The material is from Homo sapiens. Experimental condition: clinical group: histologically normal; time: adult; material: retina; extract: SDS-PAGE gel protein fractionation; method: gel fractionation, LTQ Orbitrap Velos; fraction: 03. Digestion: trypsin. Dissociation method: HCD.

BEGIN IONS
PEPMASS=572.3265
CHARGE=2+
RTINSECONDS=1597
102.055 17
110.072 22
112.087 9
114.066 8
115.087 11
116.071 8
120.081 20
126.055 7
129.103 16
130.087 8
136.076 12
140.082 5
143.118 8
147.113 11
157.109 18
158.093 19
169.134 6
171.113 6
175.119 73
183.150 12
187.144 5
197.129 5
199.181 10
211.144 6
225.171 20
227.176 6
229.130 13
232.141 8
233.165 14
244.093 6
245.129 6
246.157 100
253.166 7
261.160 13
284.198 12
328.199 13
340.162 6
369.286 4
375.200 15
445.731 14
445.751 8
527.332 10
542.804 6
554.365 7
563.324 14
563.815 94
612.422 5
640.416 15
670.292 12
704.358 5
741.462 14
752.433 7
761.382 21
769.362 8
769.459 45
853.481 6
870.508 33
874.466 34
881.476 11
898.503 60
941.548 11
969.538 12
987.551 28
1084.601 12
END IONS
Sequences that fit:
1. RLLGSLEEAR (prob. 0.99)
Molecular formula: C48H86N16O16
Error: -2.0 ppm
Explained intensity: 69%
Bond coverage: 9 of 9
Protein: Rootletin (CROCC, Q5TZA2)
Location: 1365-1374
Species: Homo sapiens
Matched peaks:
ion	m/z
y_1	175.119
y_2	246.157
y_3	375.200
y_6	704.358
y_7	761.382
y_8	874.466
y_9	987.551
b_5	527.332
b_6	640.416
b_7	769.459
b_8	898.503
b_9	969.538
y_1-H2O	157.109
y_1-NH3	158.093
y_2-NH3	229.130
b_2-NH3	253.166
b_7-NH3	752.433
b_8-NH3	881.476
a_6	612.422
a_7	741.462
a_8	870.508
a_9	941.548
precursor-H2O(2+)	563.324
precursor-NH3(2+)	563.815
LG-CO internal	143.118
LG internal	171.113
LL-CO internal	199.181
LL internal	227.176
LLG internal	284.198
Imm-E	102.055
Imm-R-NH3	112.087